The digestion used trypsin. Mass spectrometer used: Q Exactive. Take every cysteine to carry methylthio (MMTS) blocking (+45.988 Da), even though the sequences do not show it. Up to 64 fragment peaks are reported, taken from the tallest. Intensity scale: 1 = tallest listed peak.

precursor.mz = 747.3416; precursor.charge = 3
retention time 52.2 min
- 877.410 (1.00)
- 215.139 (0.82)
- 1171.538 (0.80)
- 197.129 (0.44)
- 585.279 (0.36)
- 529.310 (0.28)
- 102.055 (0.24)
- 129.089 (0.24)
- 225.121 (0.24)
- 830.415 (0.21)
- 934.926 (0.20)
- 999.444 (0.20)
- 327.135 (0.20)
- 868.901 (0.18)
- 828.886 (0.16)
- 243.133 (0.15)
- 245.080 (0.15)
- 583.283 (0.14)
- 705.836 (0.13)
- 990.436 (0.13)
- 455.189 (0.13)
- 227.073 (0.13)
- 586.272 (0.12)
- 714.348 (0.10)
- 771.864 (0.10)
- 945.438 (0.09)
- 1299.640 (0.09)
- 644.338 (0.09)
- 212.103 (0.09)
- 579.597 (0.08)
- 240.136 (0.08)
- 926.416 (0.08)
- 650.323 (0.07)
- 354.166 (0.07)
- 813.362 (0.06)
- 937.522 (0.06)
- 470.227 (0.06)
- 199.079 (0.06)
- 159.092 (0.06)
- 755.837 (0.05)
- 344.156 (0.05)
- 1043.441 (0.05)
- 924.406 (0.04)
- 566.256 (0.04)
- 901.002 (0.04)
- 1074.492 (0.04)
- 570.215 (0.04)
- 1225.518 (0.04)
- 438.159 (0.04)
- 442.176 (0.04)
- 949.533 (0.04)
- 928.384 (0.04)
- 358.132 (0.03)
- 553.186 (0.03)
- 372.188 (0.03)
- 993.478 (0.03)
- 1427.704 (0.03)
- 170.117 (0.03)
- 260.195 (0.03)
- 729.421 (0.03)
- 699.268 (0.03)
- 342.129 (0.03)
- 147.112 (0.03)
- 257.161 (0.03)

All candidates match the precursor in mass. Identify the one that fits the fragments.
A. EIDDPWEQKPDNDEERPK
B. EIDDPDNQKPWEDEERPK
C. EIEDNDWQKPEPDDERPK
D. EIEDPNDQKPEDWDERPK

Answer D: EIEDPNDQKPEDWDERPK. b and y ions with a match: 4 for A, 4 for B, 7 for C and 18 for D.

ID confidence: firm, 99%
Peak assignments: 102.055 -> a1, 147.112 -> y1, 159.092 -> immonium W, 212.103 -> int(PN), 215.139 -> a2, 225.121 -> b2-18, 243.133 -> b2, 257.161 -> int(QK), 342.129 -> int(EDP), 354.166 -> b3-18, 372.188 -> int(DQK), 455.189 -> int(PNDQ), 470.227 -> int(KPED), 529.310 -> y4, 583.283 -> int(PNDQK), 586.272 -> y9^2+, 644.338 -> y5, 650.323 -> y10^2+, 705.836 -> y11-17^2+, 714.348 -> y11^2+, 771.864 -> y12^2+, 828.886 -> y13^2+, 830.415 -> y6, 868.901 -> y14-17^2+, 877.410 -> y14^2+, 926.416 -> y15-17^2+, 934.926 -> y15^2+, 945.438 -> y7, 990.436 -> y16-18^2+, 999.444 -> y16^2+, 1074.492 -> y8, 1171.538 -> y9, 1299.640 -> y10, 1427.704 -> y11